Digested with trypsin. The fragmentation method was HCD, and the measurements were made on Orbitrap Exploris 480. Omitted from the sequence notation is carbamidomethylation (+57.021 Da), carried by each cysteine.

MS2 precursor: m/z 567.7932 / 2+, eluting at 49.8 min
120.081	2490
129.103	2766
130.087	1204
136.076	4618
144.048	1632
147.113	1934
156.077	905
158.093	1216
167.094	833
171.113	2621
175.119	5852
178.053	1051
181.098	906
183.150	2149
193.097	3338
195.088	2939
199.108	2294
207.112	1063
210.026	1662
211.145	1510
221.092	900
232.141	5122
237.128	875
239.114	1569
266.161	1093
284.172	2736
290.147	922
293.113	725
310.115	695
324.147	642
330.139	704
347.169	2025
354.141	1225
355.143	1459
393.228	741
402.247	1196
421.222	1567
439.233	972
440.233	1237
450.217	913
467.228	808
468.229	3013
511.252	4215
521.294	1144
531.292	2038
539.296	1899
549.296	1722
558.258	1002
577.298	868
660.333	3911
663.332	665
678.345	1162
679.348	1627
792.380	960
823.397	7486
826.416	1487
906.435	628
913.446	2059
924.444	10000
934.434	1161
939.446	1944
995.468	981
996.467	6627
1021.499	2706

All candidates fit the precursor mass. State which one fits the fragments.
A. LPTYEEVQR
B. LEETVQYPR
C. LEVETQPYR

Choose A, LPTYEEVQR.

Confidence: high
Peak assignments: [(136.076, "Y immonium"), (158.093, "y(1)-NH3"), (175.119, "y(1)"), (183.150, "a(2)"), (211.145, "b(2)"), (402.247, "y(3)"), (511.252, "y(8)++"), (531.292, "y(4)"), (660.333, "y(5)"), (823.397, "y(6)"), (906.435, "y(7)-H2O"), (924.444, "y(7)"), (1021.499, "y(8)")]